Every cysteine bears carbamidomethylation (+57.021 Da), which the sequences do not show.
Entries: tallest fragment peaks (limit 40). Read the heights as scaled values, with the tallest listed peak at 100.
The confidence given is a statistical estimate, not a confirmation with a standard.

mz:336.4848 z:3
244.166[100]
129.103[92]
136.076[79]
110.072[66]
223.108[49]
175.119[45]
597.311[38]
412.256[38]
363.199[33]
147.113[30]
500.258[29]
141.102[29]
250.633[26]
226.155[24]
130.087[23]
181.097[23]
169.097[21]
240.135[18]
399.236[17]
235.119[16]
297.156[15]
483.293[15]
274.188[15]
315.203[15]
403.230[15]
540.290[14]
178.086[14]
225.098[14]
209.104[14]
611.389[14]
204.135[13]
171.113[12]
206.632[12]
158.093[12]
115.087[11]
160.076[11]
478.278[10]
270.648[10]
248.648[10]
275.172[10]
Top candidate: SYCPHSTR
How sure: 0.99
Formula: C41H62N14O14S
Calculated mass: 1006.4291 Da
Bonds covered: 4 of 7
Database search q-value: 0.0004
Protein: Thioredoxin reductase 3 (Txnrd3, Q99MD6)
Position in protein: 83-90
Protein's organism: Mus musculus
Neutral mass: 1006.433 Da
Fragment matches:
136.08,Y immonium
110.07,H immonium
223.11,a2
175.12,y1
597.31,y5
363.20,y3
500.26,y4
250.63,y4++
158.09,y1-NH3
Probably mixed in: TPAQKAPAPK, 3+, precursor 336.87. Ions: y1 147.11, y2 244.17, y3 315.20, y4 412.26, y5 483.29, y6 611.39

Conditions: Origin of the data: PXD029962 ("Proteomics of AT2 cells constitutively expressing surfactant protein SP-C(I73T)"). The sample was sourced from Mus musculus. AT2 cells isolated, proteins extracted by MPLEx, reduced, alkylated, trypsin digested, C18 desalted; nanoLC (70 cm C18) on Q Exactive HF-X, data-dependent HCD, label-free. The digest was prepared with trypsin. Frag. method: HCD.